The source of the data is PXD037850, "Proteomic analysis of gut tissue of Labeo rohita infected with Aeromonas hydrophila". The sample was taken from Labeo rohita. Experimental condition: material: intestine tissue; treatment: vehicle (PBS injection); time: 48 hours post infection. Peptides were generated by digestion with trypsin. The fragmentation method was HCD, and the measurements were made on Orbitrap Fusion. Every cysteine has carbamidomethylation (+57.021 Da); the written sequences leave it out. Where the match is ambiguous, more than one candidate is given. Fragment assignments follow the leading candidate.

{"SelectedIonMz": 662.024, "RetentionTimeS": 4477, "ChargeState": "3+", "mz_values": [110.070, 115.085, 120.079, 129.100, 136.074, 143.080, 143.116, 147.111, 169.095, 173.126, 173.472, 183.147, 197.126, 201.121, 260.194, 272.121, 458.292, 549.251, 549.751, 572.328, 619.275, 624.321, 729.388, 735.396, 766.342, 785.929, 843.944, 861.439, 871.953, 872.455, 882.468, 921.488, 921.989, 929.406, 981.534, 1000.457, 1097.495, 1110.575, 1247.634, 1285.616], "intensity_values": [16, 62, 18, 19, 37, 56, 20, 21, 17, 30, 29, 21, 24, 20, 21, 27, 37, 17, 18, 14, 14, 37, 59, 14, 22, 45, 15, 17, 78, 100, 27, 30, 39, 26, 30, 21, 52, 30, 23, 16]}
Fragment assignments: immonium H (110.070), a2 (115.085), immonium F (120.079), y1-H2O (129.100), immonium Y (136.074), b2 (143.080), y1 (147.111), y2 (260.194), internal-VGD (272.121), y4 (458.292), y10++ (624.321), y12++ (729.388), y6 (735.396), y13++ (785.929), y15++ (871.953), y15++ isotope (872.455), y7 (882.468), y16++ (921.488), y16++ isotope (921.989), y8 (981.534), y9 (1110.575), y10 (1247.634)
Likeliest peptide: AAVGDLPIHEVFYNPTIK
Est. probability: 0.99
Molecular formula: C93H142N22O26
Matched intensity: 68%
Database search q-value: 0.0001
Likely also present: TVSNAVITVPAYFNDSQR (3+), giving b2 (201.121), y5 (619.275), y6 (766.342), y7 (929.406), y9 (1097.495)